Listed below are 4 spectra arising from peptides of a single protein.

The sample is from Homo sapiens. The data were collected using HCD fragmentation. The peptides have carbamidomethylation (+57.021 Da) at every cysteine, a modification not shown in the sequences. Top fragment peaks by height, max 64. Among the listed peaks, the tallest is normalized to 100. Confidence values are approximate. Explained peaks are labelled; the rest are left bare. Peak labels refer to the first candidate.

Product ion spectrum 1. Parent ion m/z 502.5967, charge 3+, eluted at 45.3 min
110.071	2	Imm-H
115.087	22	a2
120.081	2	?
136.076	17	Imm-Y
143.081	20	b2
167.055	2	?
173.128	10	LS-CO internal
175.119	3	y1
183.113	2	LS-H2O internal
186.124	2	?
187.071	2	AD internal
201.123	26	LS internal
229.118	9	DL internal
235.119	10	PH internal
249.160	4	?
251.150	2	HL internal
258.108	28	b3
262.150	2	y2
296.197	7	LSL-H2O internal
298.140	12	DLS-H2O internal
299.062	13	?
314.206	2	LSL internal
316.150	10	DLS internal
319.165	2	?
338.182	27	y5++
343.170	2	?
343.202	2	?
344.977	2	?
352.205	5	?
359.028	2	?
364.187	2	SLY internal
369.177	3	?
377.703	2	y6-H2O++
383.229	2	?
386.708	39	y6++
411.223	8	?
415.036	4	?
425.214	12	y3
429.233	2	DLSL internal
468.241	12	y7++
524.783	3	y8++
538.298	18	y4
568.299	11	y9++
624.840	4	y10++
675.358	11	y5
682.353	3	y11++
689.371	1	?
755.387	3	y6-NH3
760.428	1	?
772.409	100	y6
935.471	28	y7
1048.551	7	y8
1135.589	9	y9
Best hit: AADLSLYPHLYSR
Match probability: 99%

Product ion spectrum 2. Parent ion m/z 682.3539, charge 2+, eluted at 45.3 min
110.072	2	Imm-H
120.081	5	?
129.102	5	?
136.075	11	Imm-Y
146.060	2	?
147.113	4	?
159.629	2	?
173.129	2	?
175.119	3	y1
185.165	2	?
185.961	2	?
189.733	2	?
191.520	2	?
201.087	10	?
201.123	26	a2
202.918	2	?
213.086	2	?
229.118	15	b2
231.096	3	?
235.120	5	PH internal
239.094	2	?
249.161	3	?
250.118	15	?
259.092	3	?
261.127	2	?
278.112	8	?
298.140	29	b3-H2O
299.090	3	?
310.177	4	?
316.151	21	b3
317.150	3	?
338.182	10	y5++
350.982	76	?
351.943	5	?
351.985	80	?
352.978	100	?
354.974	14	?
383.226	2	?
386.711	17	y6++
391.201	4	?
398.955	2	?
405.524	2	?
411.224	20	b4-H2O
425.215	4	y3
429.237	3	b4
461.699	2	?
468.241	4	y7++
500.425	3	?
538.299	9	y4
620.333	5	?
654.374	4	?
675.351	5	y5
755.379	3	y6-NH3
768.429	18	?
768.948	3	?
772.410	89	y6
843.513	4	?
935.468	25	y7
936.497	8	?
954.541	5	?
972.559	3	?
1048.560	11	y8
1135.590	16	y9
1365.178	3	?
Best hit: DLSLYPHLYSR
Match probability: 99%

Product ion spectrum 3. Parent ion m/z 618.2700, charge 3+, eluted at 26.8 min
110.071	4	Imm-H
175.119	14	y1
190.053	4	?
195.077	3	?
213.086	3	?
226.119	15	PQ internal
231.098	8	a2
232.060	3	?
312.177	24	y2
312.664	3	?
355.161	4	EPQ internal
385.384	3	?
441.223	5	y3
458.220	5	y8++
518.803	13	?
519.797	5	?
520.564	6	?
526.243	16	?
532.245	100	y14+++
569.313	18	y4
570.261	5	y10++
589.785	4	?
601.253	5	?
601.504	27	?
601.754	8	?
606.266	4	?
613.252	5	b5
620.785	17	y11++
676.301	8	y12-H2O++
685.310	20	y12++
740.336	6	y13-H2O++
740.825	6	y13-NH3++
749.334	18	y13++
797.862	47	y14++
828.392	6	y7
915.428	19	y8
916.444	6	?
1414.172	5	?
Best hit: EEPQETSHSGSDKEHR
Match probability: 90%

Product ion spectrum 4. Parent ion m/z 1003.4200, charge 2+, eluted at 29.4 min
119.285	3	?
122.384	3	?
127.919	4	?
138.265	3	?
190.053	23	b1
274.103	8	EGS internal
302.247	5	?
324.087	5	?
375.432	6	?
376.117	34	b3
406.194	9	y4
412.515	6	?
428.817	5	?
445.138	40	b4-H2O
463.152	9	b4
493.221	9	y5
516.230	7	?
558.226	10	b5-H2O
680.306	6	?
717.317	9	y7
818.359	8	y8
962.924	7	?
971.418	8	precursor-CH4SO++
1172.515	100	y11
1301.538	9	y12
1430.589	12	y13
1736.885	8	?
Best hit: (+42.01)-M(+15.99)EGSLEEPQETSHSGSDK
Match probability: 99%

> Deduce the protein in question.
Regulator of nonsense transcripts 3A (UPF3A, Q9H1J1).

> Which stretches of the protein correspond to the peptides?
AADLSLYPHLYSR (101-113), DLSLYPHLYSR (103-113), MEGSLEEPQETSHSGSDK (326-343), EEPQETSHSGSDKEHR (331-346).

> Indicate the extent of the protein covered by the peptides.
A total of 34 of 476 residues (7%).